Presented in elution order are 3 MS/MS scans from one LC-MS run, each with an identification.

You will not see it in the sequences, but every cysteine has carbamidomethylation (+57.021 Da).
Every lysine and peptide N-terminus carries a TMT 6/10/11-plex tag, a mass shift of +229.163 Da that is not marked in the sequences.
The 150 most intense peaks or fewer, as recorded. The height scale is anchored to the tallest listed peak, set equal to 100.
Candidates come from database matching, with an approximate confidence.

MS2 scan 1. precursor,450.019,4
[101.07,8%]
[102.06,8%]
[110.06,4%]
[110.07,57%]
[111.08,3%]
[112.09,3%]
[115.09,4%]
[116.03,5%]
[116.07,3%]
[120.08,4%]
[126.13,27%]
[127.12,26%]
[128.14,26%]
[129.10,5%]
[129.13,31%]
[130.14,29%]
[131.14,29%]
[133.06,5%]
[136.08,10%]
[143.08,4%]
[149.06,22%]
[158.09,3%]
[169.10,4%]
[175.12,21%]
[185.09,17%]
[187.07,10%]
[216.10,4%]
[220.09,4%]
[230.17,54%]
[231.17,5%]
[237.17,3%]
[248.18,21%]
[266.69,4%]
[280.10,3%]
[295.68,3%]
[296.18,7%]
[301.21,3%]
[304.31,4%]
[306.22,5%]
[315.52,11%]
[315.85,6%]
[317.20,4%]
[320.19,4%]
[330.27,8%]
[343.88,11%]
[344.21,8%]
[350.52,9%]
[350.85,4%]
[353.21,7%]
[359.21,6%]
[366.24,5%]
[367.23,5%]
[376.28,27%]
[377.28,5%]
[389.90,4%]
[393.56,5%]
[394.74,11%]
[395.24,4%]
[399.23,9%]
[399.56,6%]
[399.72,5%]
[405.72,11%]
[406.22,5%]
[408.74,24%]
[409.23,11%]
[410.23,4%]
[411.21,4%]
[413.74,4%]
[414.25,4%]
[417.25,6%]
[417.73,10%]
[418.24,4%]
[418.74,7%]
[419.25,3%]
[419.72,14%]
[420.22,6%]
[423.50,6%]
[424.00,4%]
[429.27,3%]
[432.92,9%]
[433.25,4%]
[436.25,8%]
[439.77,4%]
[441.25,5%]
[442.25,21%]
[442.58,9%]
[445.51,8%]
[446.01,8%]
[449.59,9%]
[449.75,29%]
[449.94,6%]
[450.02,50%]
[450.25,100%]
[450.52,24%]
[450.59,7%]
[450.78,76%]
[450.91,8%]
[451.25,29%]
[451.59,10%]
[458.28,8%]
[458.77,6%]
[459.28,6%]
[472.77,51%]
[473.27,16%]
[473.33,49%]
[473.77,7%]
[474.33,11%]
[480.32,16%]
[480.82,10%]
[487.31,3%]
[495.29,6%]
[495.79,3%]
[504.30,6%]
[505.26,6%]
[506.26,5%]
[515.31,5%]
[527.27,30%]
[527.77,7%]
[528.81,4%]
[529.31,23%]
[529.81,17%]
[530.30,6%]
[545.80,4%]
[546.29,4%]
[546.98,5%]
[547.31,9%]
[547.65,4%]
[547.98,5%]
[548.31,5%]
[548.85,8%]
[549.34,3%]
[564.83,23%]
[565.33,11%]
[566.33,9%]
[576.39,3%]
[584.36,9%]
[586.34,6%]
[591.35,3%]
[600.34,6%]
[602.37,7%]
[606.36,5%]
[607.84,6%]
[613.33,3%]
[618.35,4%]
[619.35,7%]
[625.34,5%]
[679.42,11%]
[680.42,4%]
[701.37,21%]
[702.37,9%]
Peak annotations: 376.28 y1 +K | 473.33 y2 +P | 237.17 y2(2+) | 602.37 y3 +E | 480.32 y4(2+) +K | 548.85 y5(2+) +H | 366.24 y5(3+) | 606.36 y6(2+) +D | 359.21 b1 +E | 458.28 b2 +V | 586.34 b3 +Q | 701.37 b4 +D | 419.72 b5(2+) +H | 399.23 b6(3+) +K | 442.25 b7(3+) +E | 584.36 y3-H2O | 411.21 b5-NH3(2+) | 445.51 precursor-H2O(4+) | 450.02 precursor(4+) | 101.07 immonium Q | 102.06 immonium E | 110.07 immonium H | 230.17 whole tag | 126.13 reporter | 127.12 reporter | 128.14 reporter | 129.13 reporter | 130.14 reporter | 131.14 reporter | 111.08 immonium H isotope | 231.17 whole tag isotope | 377.28 y1 isotope | 399.56 b6(3+) isotope | 420.22 b5(2+) isotope | 442.58 b7(3+) isotope | 474.33 y2 isotope | 480.82 y4(2+) isotope | 549.34 y5(2+) isotope | 702.37 b4 isotope
Assignment: EVQDHKEPK, probability 99%

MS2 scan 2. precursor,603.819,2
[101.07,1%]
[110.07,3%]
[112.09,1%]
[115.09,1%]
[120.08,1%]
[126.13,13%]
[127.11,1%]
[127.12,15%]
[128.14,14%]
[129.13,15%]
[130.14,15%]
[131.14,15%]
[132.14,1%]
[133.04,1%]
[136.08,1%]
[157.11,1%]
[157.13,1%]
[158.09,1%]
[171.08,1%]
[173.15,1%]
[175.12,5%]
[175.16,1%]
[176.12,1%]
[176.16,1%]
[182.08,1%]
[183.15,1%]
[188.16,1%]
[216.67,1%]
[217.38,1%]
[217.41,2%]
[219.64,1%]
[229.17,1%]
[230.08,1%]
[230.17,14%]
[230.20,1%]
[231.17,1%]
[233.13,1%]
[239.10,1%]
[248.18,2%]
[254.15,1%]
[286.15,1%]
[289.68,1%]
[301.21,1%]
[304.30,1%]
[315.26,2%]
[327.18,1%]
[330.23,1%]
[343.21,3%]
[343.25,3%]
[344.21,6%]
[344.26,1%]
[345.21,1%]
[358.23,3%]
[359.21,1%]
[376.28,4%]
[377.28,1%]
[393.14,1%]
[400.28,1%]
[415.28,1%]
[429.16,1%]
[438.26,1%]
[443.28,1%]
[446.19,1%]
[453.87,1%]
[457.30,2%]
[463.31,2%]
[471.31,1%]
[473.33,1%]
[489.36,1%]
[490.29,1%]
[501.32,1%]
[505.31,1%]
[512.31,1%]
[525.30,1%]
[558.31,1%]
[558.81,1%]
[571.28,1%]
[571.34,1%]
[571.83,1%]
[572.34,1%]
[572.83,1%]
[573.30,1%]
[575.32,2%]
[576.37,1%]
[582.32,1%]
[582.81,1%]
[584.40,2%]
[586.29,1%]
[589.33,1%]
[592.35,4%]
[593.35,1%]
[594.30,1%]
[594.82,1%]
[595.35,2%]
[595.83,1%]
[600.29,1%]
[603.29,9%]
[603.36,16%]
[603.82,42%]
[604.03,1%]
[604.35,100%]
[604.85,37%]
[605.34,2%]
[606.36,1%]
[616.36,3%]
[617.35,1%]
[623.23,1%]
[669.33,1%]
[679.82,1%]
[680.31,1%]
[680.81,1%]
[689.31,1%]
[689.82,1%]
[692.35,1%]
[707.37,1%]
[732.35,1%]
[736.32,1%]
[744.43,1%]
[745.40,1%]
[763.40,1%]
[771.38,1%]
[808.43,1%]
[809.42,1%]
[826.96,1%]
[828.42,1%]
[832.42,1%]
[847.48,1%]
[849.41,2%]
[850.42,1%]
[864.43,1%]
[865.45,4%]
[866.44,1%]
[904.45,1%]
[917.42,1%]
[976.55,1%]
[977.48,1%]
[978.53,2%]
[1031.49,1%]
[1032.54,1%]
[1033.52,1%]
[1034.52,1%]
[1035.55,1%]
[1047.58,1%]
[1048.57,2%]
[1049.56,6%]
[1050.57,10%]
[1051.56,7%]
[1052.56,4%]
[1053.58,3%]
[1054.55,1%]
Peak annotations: 175.12 y1 +R | 623.23 y4 +CCQ | 736.32 y5 +L | 849.41 y6 +I | 358.23 b1 +Q | 471.31 b2 +I | 584.40 b3 +L | 744.43 b4 +C | 904.45 b5 +C | 157.11 y1-H2O | 158.09 y1-NH3 | 286.15 y2-NH3 | 446.19 y3-NH3 | 330.23 a1 | 594.82 precursor-H2O(2+) | 101.07 immonium Q | 112.09 immonium R-NH3 | 133.04 immonium C(cam) | 230.17 whole tag | 126.13 reporter | 127.12 reporter | 128.14 reporter | 129.13 reporter | 130.14 reporter | 131.14 reporter | 132.14 reporter isotope | 231.17 whole tag isotope | 850.42 y6 isotope
Assignment: QILCCQR, probability 90%
Organism: Rattus norvegicus

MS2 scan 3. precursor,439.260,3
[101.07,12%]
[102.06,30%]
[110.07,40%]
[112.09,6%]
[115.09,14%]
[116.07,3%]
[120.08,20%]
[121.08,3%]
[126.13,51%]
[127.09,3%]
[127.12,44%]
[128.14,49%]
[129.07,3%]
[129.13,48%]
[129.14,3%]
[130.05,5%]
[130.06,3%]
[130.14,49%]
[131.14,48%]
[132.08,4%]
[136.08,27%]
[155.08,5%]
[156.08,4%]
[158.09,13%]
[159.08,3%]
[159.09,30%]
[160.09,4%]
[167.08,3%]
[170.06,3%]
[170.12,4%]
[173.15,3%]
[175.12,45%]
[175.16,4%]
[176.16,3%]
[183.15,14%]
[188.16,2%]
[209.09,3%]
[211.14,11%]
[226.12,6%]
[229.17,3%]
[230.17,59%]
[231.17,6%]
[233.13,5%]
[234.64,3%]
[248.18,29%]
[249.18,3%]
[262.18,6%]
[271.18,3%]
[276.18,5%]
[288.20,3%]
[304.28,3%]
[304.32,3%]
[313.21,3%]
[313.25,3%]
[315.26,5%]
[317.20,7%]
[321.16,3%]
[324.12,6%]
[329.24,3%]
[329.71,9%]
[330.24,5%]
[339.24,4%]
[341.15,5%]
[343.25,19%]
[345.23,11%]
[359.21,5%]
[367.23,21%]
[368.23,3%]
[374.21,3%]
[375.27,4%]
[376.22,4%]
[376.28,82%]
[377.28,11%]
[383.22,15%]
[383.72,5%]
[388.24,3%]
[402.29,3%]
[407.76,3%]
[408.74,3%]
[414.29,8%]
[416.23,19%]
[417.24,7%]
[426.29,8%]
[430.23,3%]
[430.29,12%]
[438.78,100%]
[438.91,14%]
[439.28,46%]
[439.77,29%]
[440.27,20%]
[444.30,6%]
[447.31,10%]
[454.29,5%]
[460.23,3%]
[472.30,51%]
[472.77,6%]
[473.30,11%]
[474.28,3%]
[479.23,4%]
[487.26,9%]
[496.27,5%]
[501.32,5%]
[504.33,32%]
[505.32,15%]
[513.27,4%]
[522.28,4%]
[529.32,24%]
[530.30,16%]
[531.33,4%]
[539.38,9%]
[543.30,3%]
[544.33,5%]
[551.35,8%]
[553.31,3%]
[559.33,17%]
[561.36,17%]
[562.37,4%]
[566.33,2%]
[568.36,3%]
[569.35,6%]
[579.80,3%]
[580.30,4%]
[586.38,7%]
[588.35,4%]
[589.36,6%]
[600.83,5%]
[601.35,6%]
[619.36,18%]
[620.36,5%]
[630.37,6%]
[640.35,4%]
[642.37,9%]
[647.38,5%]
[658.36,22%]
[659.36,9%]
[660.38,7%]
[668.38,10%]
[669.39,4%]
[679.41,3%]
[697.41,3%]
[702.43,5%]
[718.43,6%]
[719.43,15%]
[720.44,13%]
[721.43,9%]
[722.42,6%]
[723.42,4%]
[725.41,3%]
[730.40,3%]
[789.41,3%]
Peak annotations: 376.28 y1 +K | 447.31 y2 +A | 504.33 y3 +G | 619.36 y4 +D | 487.26 y7(2+) +EPQ | 343.25 b1 +L | 472.30 b2 +E | 569.35 b3 +P | 697.41 b4 +Q | 430.29 y2-NH3 | 730.40 y5-NH3 | 454.29 b2-H2O | 315.26 a1 | 444.30 a2 | 341.15 internal PQD | 101.07 immonium Q | 102.06 immonium E | 230.17 whole tag | 126.13 reporter | 127.12 reporter | 128.14 reporter | 129.13 reporter | 129.14 reporter | 130.14 reporter | 131.14 reporter | 231.17 whole tag isotope | 377.28 y1 isotope | 473.30 b2 isotope | 620.36 y4 isotope
Assignment: LEPQDGAK, probability 99%

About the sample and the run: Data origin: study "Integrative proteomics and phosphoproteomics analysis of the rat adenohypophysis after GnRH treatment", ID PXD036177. The sample analysed here came from Rattus norvegicus. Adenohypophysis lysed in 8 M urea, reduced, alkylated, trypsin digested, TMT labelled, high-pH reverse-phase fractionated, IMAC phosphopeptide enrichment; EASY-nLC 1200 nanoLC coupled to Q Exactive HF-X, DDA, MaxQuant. Proteolysis was carried out with trypsin. Ions fragmented via HCD.